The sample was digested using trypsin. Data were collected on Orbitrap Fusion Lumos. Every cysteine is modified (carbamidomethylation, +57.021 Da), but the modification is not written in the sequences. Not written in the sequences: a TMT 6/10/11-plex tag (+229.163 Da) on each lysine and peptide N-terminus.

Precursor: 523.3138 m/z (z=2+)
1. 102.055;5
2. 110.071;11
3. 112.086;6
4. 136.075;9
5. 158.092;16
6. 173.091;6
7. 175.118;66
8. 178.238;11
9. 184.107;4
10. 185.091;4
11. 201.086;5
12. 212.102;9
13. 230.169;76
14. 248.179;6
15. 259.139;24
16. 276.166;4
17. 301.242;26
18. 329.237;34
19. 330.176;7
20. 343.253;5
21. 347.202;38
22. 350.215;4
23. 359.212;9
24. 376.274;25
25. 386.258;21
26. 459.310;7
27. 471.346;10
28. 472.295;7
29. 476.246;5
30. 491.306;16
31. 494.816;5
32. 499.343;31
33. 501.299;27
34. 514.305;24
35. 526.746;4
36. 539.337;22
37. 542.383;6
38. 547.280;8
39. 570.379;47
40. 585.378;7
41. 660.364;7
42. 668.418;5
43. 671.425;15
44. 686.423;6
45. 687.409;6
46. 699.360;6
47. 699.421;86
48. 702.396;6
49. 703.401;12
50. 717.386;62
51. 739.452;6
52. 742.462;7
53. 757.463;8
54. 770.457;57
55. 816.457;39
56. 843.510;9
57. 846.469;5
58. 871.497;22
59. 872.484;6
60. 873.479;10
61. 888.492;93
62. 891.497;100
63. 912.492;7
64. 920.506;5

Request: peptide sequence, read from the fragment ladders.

The precursor is at m/z 523.3138, its charge is 2+, and its neutral mass is 1044.613 Da.

y ions read from the C-terminal end; the starting point is water plus a proton (19.018):
y1 175.118: +156.100 = R
y2 276.166: +101.048 = T
y3 347.202: +71.036 = A
y4 476.246: +129.044 = E
y5 547.280: +71.034 = A
y6 660.364: +113.084 = L/I
y7 717.386: +57.022 = G
How far from the last y ion to MH+? 328.23 = V with the terminal +229.16

Take a proton (1.007) as the start and read the b series from the N-terminus:
b1 329.237: +328.230 = V with the terminal +229.16
b2 386.258: +57.021 = G
b3 499.343: +113.085 = L/I
b4 570.379: +71.036 = A
b5 699.421: +129.042 = E
b6 770.457: +71.036 = A
b7 871.497: +101.040 = T
End of the b ladder to MH+ - H2O: 156.11 = R

Matched peptide: VGLAEATR. Calculated mass: 1044.613 Da. The ladders do not distinguish L from I.

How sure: very high
Ion assignments: y1 +R at 175.118, y2 +T at 276.166, y3 +A at 347.202, y4 +E at 476.246, y5 +A at 547.280, y6 +L at 660.364, y7 +G at 717.386, b1 +V at 329.237, b2 +G at 386.258, b3 +L at 499.343, b4 +A at 570.379, b5 +E at 699.421, b6 +A at 770.457, b7 +T at 871.497, y1-NH3 at 158.092, y2-NH3 at 259.139, y3-NH3 at 330.176, a1 at 301.242, a3 at 471.346, a4 at 542.383, a5 at 671.425, a6 at 742.462, a7 at 843.510, prec-H2O++ at 514.305, internal AT at 173.091, internal AE at 201.086, E immonium at 102.055, R-NH3 immonium at 112.086, intact tag at 230.169